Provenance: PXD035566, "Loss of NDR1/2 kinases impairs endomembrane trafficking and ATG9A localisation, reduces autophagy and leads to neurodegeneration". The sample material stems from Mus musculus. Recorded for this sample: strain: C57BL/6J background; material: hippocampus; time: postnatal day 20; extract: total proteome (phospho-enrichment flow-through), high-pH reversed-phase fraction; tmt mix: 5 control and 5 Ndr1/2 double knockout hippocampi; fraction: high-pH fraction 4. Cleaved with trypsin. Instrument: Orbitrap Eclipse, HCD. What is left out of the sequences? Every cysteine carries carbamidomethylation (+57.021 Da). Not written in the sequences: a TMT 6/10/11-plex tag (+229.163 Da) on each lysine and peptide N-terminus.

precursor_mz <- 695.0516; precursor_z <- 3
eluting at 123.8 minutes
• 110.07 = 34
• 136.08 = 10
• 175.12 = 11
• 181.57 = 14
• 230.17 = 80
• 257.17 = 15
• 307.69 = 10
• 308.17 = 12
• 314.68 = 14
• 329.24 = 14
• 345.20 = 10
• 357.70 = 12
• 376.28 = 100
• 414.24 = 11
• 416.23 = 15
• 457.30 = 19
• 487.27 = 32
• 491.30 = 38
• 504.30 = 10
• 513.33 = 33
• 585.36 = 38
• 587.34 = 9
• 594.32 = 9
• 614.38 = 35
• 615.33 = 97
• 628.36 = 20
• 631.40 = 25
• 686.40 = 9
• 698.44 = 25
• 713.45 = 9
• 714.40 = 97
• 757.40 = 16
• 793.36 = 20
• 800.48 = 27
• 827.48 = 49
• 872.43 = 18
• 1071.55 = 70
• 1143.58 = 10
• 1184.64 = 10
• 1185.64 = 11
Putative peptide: DAAQVILSAIDEHDK
Probability correct: 0.99
Monoisotopic mass: 2082.1363 Da | Intensity explained: 59% | Bond coverage: 12 of 14 | Source protein: VWFA and cache domain-containing protein 1 (Cachd1, Q6PDJ1) | Taxon: Mus musculus | Stretches of unproven order: S8-I10
Labelled peaks:
mz,ion
110.07,H immonium
230.17,tag ion
314.68,y3++
345.20,b1
376.28,y1
416.23,b2
487.27,b3
491.30,y2
587.34,a4
615.33,b4
628.36,y3
686.40,a5
714.40,b5
757.40,y4
827.48,b6
872.43,y5
1143.58,y8